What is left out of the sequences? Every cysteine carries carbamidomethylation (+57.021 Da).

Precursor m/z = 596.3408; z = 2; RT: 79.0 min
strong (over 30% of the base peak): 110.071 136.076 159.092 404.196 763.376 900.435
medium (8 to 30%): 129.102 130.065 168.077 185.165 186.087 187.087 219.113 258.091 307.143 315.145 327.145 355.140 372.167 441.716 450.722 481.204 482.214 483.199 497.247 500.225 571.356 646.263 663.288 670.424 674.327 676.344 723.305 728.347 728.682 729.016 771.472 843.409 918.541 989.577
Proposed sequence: TTAFTVVIPSR
Posterior probability: 0.90
Mods: none | Precursor mass error: +0.9 ppm | Precursor neutral mass: 1190.667 Da | Order not fixed by the main ion series: V7-R11
Ions assigned: 571.356 [y5]; 670.424 [y6]; 771.472 [y7]; 918.541 [y8]; 989.577 [y9]

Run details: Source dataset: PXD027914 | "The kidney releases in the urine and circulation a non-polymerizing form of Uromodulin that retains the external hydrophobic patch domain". Digestion protease: trypsin. For these spectra the fragmentation method was HCD.